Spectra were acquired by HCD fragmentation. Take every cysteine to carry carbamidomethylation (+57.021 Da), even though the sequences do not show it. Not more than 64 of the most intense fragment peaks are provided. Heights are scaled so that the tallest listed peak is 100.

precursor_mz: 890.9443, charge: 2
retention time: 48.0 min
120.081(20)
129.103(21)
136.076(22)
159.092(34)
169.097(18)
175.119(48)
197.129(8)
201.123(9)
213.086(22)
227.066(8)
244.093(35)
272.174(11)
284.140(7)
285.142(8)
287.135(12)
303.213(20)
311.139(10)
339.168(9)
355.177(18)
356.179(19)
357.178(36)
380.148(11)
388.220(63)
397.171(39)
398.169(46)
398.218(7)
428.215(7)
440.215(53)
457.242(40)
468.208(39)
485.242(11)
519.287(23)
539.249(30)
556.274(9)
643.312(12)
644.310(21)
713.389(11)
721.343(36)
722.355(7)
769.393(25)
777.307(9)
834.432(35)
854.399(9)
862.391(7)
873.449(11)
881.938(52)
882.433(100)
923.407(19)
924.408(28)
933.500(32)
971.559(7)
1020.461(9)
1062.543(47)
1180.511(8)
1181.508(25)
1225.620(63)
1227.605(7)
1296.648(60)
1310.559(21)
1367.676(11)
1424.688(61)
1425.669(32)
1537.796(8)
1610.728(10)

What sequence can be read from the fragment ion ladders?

Precursor neutral mass is 1779.874 Da (m/z 890.9443, charge state 2+).

Starting from water plus a proton (19.018), the y series reads from the C-terminus:
y1 175.119: +156.101 = R
y2 303.213: +128.094 = K
y4 519.287: +216.074 = possibly D + T, or E + S
y6 721.343: +202.056 = possibly D + S
y7 834.432: +113.089 = L/I
y8 933.500: +99.068 = V
y9 1062.543: +129.043 = E
y10 1225.620: +163.077 = Y
y11 1296.648: +71.028 = A
y12 1367.676: +71.028 = A
y13 1424.688: +57.012 = G
From the final y ion to the whole peptide (MH+): 356.19 = an unresolved gap

b series, N-terminal residue first, counted from a proton (1.007):
b2 244.093: +243.086 = possibly D + Q, or E + N, or G + W
b3 357.178: +113.085 = L/I
b? 485.242: +128.064 = possibly Q, or A + G
b? 556.274: +71.032 = A

From these steps alone: (243.086 Da)LGAAYEVL(202.056 Da)(216.074 Da)KR. Read L as L or I.

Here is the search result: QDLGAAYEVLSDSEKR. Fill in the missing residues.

The gap of 243.086 is QD, calculated 243.086.
The gap of 202.056 is SD, calculated 202.059.
The gap of 216.074 is SE, calculated 216.075.
The peptide's calculated mass is 1779.864 Da.

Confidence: 99%
Matched peaks: {"175.119": "y_1", "303.213": "y_2", "519.287": "y_4", "721.343": "y_6", "834.432": "y_7", "933.500": "y_8", "1062.543": "y_9", "1225.620": "y_10", "1296.648": "y_11", "1367.676": "y_12", "1424.688": "y_13", "1537.796": "y_14", "769.393": "y_14²⁺", "244.093": "b_2", "357.178": "b_3", "485.242": "b_5", "556.274": "b_6", "227.066": "b_2-NH3", "339.168": "b_3-H2O", "397.171": "b_4-NH3", "468.208": "b_5-NH3", "539.249": "b_6-NH3", "457.242": "a_5", "881.938": "precursor-H2O²⁺", "882.433": "precursor-NH3²⁺", "201.123": "int(LS)", "136.076": "immonium Y"}